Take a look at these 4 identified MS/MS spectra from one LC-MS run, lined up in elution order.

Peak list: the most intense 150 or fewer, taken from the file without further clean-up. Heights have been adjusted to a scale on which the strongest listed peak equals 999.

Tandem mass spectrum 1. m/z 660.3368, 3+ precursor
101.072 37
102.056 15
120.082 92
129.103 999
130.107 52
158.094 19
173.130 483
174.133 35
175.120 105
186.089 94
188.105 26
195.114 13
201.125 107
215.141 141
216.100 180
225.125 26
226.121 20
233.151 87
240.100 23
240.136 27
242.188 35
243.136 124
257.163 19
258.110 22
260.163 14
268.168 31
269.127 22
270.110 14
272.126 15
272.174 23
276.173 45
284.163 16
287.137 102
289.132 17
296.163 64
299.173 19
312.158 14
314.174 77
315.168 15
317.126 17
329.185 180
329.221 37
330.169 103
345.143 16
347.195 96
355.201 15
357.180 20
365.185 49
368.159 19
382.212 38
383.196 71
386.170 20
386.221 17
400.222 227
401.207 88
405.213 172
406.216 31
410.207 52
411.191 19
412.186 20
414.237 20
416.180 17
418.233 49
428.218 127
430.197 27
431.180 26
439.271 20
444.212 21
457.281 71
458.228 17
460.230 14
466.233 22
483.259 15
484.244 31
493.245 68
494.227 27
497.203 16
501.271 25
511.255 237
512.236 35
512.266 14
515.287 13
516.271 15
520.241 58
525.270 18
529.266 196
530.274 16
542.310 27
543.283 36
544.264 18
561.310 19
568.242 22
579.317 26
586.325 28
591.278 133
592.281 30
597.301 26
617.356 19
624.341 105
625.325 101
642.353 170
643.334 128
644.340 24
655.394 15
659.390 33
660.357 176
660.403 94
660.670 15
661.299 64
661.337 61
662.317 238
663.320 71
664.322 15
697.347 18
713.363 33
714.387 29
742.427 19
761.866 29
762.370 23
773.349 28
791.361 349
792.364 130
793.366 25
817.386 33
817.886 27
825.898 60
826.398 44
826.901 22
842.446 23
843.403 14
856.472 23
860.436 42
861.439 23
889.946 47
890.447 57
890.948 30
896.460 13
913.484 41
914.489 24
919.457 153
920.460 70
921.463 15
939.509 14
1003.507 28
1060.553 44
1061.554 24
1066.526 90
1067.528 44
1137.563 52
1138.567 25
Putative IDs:
1) SLKQEQQAFKEAADTER, 0.90
Precursor mass error: +6.6 ppm; Intensity explained: 43%; Cleavages seen: 14 of 16; Residues the ladder does not order: S1-L2, T15-E16
Fragment matches:
imm Q: 101.072
imm E: 102.056
imm F: 120.082
y1-NH3+: 158.094
a2+: 173.130
a2+ isotope: 174.133
y1+: 175.120
b2+: 201.125
internal AAD: 258.110
internal EAA: 272.126
y2-NH3+: 287.137
internal KEA: 329.185
b3+: 329.221
internal QEQ-H2O: 368.159
internal QEQ: 386.170
internal KEAA: 400.222
y3+: 405.213
y3+ isotope: 406.216
b4-H2O+: 439.271
b4+: 457.281
y8++: 460.230
y4+: 520.241
b5+: 586.325
y5+: 591.278
y5+ isotope: 592.281
y6+: 662.317
y6+ isotope: 663.320
y6+ 2nd isotope: 664.322
y12++: 697.347
b6+: 714.387
y13++: 761.866
y13++ isotope: 762.370
y7-H2O+: 773.349
y7+: 791.361
y7+ isotope: 792.364
y7+ 2nd isotope: 793.366
y14-NH3++: 817.386
y14-NH3++ isotope: 817.886
y14++: 825.898
y14++ isotope: 826.398
y14++ 2nd isotope: 826.901
b7+: 842.446
y15++: 889.946
y15++ isotope: 890.447
y15++ 2nd isotope: 890.948
b8-NH3+: 896.460
b8+: 913.484
b8+ isotope: 914.489
y8+: 919.457
y8+ isotope: 920.460
y8+ 2nd isotope: 921.463
b9+: 1060.553
b9+ isotope: 1061.554
y9+: 1066.526
y9+ isotope: 1067.528
y10+: 1137.563
y10+ isotope: 1138.567

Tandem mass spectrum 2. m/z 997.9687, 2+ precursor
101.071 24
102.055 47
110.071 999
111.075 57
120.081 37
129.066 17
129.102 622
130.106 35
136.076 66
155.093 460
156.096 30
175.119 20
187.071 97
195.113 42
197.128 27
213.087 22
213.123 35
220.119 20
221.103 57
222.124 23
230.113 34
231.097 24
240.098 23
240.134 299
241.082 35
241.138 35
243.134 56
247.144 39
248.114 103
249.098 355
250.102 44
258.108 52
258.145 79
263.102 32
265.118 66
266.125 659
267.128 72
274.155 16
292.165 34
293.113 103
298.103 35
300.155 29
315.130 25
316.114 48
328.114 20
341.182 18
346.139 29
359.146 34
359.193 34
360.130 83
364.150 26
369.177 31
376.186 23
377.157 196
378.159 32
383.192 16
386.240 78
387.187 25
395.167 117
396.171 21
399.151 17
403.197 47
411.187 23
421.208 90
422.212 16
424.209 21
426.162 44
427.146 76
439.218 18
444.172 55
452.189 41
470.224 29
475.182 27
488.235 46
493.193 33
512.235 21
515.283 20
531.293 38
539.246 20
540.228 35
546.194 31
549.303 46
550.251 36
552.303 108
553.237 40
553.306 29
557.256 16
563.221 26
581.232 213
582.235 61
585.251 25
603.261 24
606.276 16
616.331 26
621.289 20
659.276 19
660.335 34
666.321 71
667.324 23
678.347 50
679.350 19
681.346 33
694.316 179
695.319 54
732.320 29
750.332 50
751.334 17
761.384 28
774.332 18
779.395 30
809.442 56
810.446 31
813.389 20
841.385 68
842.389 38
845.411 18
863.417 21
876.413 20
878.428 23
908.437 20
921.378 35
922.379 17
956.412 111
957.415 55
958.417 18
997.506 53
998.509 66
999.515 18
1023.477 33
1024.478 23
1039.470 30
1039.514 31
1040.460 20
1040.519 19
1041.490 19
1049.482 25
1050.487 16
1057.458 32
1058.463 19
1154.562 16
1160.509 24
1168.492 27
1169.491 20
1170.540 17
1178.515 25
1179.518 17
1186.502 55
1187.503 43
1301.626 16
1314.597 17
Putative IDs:
1) HQEGEIFDTEKEKYEI, 0.99
Precursor mass error: -2.0 ppm; Intensity explained: 67%; Cleavages seen: 12 of 15; Residues the ladder does not order: H1-Q2, Y14-I16
Fragment matches:
imm Q: 101.071
imm E: 102.055
imm H: 110.071
imm H isotope: 111.075
imm F: 120.081
imm Y: 136.076
internal EG: 187.071
internal TE-H2O: 213.087
internal QE-CO: 230.113
internal TE: 231.097
internal QE-H2O: 240.098
internal EK-H2O: 240.134
internal EK-H2O isotope: 241.138
y2-H2O+: 243.134
b2-H2O+: 248.114
b2-NH3+: 249.098
b2-NH3+ isotope: 250.102
internal QE: 258.108
internal EK: 258.145
internal FD: 263.102
internal YE-CO: 265.118
b2+: 266.125
b2+ isotope: 267.128
internal KY: 292.165
internal YE: 293.113
internal EGE-H2O: 298.103
internal GEI: 300.155
internal QEG: 315.130
internal EGE: 316.114
internal TEK-H2O: 341.182
internal FDT-H2O: 346.139
internal TEK: 359.193
internal FDT: 364.150
internal EKE-H2O: 369.177
internal IFD: 376.186
b3-H2O+: 377.157
b3-H2O+ isotope: 378.159
internal KEK: 386.240
internal EKE: 387.187
b3+: 395.167
b3+ isotope: 396.171
internal EKY-H2O: 403.197
internal EKY: 421.208
internal EKY isotope: 422.212
y3+: 424.209
internal QEGE: 444.172
b4+: 452.189
internal TEKE: 488.235
internal FDTE: 493.193
internal EKEK: 515.283
internal KEKY: 549.303
internal EKYE: 550.251
y4+: 552.303
a5+: 553.237
y4+ isotope: 553.306
b5-H2O+: 563.221
b5+: 581.232
b5+ isotope: 582.235
a6+: 666.321
a6+ isotope: 667.324
y5+: 681.346
b6+: 694.316
b6+ isotope: 695.319
y6+: 809.442
y6+ isotope: 810.446
a7+: 813.389
b7+: 841.385
b7+ isotope: 842.389
b8+: 956.412
b8+ isotope: 957.415
b8+ 2nd isotope: 958.417
b9+: 1057.458
b9+ isotope: 1058.463
y9+: 1154.562
b10-H2O+: 1168.492
b10-H2O+ isotope: 1169.491
b10+: 1186.502
b10+ isotope: 1187.503
y10+: 1301.626
b11+: 1314.597

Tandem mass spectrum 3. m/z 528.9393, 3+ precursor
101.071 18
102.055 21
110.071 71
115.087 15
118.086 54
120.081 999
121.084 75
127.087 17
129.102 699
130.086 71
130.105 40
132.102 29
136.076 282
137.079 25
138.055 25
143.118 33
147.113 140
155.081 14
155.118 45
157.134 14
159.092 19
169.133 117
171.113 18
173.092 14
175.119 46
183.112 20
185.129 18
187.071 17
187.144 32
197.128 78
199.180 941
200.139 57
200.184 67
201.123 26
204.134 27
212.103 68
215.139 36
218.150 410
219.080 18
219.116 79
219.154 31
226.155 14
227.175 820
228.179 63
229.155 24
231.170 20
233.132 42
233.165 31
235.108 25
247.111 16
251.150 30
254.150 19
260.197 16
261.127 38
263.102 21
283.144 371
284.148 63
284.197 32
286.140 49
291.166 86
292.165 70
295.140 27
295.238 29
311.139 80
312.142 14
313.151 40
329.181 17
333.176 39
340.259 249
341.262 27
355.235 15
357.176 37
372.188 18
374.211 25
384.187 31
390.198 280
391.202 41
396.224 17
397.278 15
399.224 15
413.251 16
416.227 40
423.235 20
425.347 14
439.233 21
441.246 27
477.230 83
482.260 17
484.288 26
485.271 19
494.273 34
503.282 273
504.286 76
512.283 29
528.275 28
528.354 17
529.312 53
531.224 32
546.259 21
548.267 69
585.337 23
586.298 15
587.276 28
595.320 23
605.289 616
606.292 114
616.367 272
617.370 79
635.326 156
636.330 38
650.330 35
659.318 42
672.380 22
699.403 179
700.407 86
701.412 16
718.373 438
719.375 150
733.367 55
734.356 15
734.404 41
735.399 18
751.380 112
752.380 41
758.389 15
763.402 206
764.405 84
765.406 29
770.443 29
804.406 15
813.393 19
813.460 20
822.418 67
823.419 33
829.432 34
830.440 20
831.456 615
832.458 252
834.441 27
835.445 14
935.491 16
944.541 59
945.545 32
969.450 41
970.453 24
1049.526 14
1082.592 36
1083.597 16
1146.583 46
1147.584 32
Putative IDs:
1) FYKPNTAM[Oxidation]LLGDAK, 0.99
Precursor mass error: -3.6 ppm; Intensity explained: 46%; Cleavages seen: 12 of 13; Residues the ladder does not order: F1-Y2
Fragment matches:
imm F: 120.081
imm F isotope: 121.084
y1-H2O+: 129.102
y1-NH3+: 130.086
y1-H2O+ isotope: 130.105
imm Y: 136.076
imm Y isotope: 137.079
y1+: 147.113
y2-H2O+: 200.139
y2-NH3+: 201.123
y2+: 218.150
y2+ isotope: 219.154
a2+: 283.144
a2+ isotope: 284.148
internal LLG: 284.197
internal LGD: 286.140
internal PNT-H2O: 295.140
b2+: 311.139
b2+ isotope: 312.142
internal PNT: 313.151
y3+: 333.176
internal LGDA: 357.176
y4-H2O+: 372.188
internal M[Oxidation]LL: 374.211
internal PNTA: 384.187
y4+: 390.198
y4+ isotope: 391.202
internal LLGD: 399.224
b3+: 439.233
internal KPNT: 441.246
y5-H2O+: 485.271
y5+: 503.282
y5+ isotope: 504.286
internal PNTAM[Oxidation]: 531.224
y6+: 616.367
y6+ isotope: 617.370
b5+: 650.330
y7-CH4SO+: 699.403
y7-CH4SO+ isotope: 700.407
y7-CH4SO+ 2nd isotope: 701.412
b6-H2O+: 733.367
b6-NH3+: 734.356
b6+: 751.380
b6+ isotope: 752.380
y7+: 763.402
y7+ isotope: 764.405
y7+ 2nd isotope: 765.406
y8-CH4SO+: 770.443
b7-H2O+: 804.406
b7+: 822.418
b7+ isotope: 823.419
y8+: 834.441
y8+ isotope: 835.445
y9+: 935.491
b8+: 969.450
b8+ isotope: 970.453
y10+: 1049.526
y11+: 1146.583
y11+ isotope: 1147.584

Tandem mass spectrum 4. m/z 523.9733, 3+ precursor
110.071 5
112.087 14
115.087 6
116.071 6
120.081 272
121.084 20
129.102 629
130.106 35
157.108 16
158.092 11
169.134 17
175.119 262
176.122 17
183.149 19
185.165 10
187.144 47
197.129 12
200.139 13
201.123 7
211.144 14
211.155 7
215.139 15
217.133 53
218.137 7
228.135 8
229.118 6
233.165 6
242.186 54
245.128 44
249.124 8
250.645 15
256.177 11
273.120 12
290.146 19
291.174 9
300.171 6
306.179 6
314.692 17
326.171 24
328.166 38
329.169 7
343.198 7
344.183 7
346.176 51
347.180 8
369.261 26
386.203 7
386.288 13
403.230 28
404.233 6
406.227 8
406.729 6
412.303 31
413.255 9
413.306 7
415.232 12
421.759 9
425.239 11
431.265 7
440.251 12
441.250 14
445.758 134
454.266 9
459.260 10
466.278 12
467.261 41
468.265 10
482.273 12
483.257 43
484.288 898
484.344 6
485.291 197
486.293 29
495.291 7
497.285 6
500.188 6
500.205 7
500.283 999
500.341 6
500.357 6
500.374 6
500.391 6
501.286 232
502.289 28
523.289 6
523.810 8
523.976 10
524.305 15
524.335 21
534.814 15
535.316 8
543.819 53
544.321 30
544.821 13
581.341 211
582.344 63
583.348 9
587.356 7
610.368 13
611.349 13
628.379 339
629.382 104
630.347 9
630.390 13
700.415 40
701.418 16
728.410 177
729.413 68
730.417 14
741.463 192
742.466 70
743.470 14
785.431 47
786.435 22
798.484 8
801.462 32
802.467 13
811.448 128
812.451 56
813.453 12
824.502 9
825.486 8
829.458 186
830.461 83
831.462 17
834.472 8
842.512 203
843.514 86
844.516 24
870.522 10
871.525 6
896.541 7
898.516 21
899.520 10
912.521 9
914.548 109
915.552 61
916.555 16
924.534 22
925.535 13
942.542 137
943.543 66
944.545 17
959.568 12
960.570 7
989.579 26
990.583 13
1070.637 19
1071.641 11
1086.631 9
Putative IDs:
1) RVLDPFTIKPLDR, 0.99
Precursor mass error: -3.7 ppm; Intensity explained: 81%; Cleavages seen: 11 of 12; Residues the ladder does not order: R1-V2
Fragment matches:
imm R-NH3: 112.087
b2-NH3++: 120.081
y1-H2O+: 157.108
y1-NH3+: 158.092
y1+: 175.119
y1+ isotope: 176.122
internal PL-CO: 183.149
internal TI-CO: 187.144
internal TI-H2O: 197.129
internal LD-CO: 201.123
internal PL: 211.144
internal TI: 215.139
internal PF-CO: 217.133
internal PF-CO isotope: 218.137
internal LD: 229.118
internal IK: 242.186
internal PF: 245.128
internal FT: 249.124
y4++: 250.645
b2+: 256.177
y2-NH3+: 273.120
y2+: 290.146
b5++: 291.174
y5-NH3++: 306.179
y5++: 314.692
internal LDP: 326.171
internal PFT-H2O: 328.166
internal PFT-H2O isotope: 329.169
internal PFT: 346.176
internal PFT isotope: 347.180
b3+: 369.261
y3-NH3+: 386.203
y3+: 403.230
y3+ isotope: 404.233
b7-H2O++: 406.227
b7-H2O++ isotope: 406.729
b7++: 415.232
y7++: 421.759
internal VLDP: 425.239
internal KPLD: 454.266
internal PFTI: 459.260
b4-H2O+: 466.278
b4-NH3+: 467.261
b4-NH3+ isotope: 468.265
y4-H2O+: 482.273
y4-NH3+: 483.257
b4+: 484.288
b4+ isotope: 485.291
b4+ 2nd isotope: 486.293
y8++: 495.291
y4+: 500.283
p+++: 523.976
p+++ isotope: 524.305
y9-H2O++: 534.814
y9-H2O++ isotope: 535.316
y9++: 543.819
y9++ isotope: 544.321
y9++ 2nd isotope: 544.821
b5+: 581.341
b5+ isotope: 582.344
b5+ 2nd isotope: 583.348
internal PFTIK: 587.356
y5-H2O+: 610.368
y5-NH3+: 611.349
y5+: 628.379
y5+ isotope: 629.382
y5+ 2nd isotope: 630.390
a6+: 700.415
a6+ isotope: 701.418
b6+: 728.410
b6+ isotope: 729.413
b6+ 2nd isotope: 730.417
y6+: 741.463
y6+ isotope: 742.466
y6+ 2nd isotope: 743.470
a7+: 801.462
a7+ isotope: 802.467
b7-H2O+: 811.448
b7-H2O+ isotope: 812.451
b7-H2O+ 2nd isotope: 813.453
y7-H2O+: 824.502
y7-NH3+: 825.486
b7+: 829.458
b7+ isotope: 830.461
b7+ 2nd isotope: 831.462
y7+: 842.512
y7+ isotope: 843.514
y7+ 2nd isotope: 844.516
a8+: 914.548
a8+ isotope: 915.552
a8+ 2nd isotope: 916.555
b8-H2O+: 924.534
b8-H2O+ isotope: 925.535
b8+: 942.542
b8+ isotope: 943.543
b8+ 2nd isotope: 944.545
y8+: 989.579
y8+ isotope: 990.583
b9+: 1070.637
b9+ isotope: 1071.641
y9+: 1086.631

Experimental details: Biological source: Homo sapiens. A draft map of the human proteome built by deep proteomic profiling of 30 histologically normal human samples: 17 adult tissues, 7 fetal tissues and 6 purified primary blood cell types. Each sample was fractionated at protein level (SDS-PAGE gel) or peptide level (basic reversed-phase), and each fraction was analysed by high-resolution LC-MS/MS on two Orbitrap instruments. Sample details: clinical group: histologically normal; time: adult; material: B cells; extract: basic reversed-phase peptide fractionation; method: basic reversed-phase fractionation, LTQ Orbitrap Velos; fraction: 14. Fragmentation method: HCD.